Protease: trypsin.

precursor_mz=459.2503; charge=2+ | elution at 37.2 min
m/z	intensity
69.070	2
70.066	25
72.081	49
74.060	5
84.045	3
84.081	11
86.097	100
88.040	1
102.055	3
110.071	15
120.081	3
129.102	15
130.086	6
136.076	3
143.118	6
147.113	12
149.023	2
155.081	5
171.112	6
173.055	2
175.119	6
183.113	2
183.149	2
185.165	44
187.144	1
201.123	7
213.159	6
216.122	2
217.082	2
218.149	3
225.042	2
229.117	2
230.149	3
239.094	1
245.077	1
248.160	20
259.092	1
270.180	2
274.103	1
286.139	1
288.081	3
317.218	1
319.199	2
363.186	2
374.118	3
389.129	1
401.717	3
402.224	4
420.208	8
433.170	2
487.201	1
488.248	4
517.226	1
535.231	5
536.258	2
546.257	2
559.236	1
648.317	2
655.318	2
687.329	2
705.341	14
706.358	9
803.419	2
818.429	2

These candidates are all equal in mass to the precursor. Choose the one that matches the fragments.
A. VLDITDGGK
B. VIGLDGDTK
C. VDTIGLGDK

The answer is B, VIGLDGDTK.

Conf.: 0.99
Peak identities: y1 +K at 147.113; y2 +T at 248.160; y3 +D at 363.186; y4 +G at 420.208; y5 +D at 535.231; y6 +L at 648.317; y7 +G at 705.341; y8 +I at 818.429; b2 +VI at 213.159; b3 +G at 270.180; y1-H2O at 129.102; y1-NH3 at 130.086; y2-H2O at 230.149; y5-H2O at 517.226; y7-H2O at 687.329; a2 at 185.165; internal IG-CO at 143.118; internal IG at 171.112; internal DG at 173.055; internal LD-CO at 201.123; internal DT at 217.082; internal LD at 229.117; internal GDT at 274.103; internal GLD at 286.139; internal DGD at 288.081; internal DGDT at 389.129; immonium V at 72.081; immonium T at 74.060; immonium K-NH3 at 84.081; immonium L/I at 86.097; immonium D at 88.040